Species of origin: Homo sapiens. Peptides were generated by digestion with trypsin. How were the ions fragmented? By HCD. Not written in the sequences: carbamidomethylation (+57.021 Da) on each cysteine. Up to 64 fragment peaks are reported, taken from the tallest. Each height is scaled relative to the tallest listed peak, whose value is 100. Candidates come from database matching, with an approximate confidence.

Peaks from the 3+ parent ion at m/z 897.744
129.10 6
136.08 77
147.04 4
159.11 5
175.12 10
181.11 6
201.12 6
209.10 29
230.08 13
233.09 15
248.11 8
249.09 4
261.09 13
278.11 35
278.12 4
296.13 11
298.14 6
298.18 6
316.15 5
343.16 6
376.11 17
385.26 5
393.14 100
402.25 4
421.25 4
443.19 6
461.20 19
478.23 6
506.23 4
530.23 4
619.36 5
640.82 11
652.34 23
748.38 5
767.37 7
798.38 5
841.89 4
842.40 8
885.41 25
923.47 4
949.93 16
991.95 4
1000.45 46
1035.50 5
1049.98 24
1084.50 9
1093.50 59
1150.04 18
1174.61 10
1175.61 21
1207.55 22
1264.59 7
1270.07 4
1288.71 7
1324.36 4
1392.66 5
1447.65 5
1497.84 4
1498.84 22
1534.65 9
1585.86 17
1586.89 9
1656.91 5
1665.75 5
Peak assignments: 175.12 -> y1 +R; 402.25 -> y4 +GGL; 652.34 -> y6 +SY; 767.37 -> y7 +D; 923.47 -> y8 +R; 640.82 -> y11++ +EVE; 798.38 -> y13++ +WE; 841.89 -> y14++ +S; 885.41 -> y15++ +S; 949.93 -> y16++ +E; 1000.45 -> y17++ +T; 1049.98 -> y18++ +V; 1093.50 -> y19++ +S; 1150.04 -> y20++ +I; 1207.55 -> y21++ +D; 1264.59 -> y22++ +N; 278.11 -> b2 +YN; 393.14 -> b3 +D; 506.23 -> b4 +I; 1035.50 -> y9-NH3; 1392.66 -> y12-NH3; 1665.75 -> y14-NH3; 991.95 -> y17-NH3++; 1084.50 -> y19-H2O++; 261.09 -> b2-NH3; 376.11 -> b3-NH3; 478.23 -> a4; 201.12 -> int IS; 230.08 -> int ND; 298.14 -> int DIS-H2O; 316.15 -> int DIS; 343.16 -> int NDI; 136.08 -> immonium Y
Plausible peptides: {"YNDISVTESSWEEVERDSYGGLR": 0.99}
Modified residues: none; Monoisotopic mass: 2690.2096 Da; Explained intensity: 69%; Bonds covered: 16 of 22; Organism: Homo sapiens; Precursor neutral mass: 2690.210 Da; Order not shown by the fragments: W11-E12, E13-E15, S18-Y19, G20-L22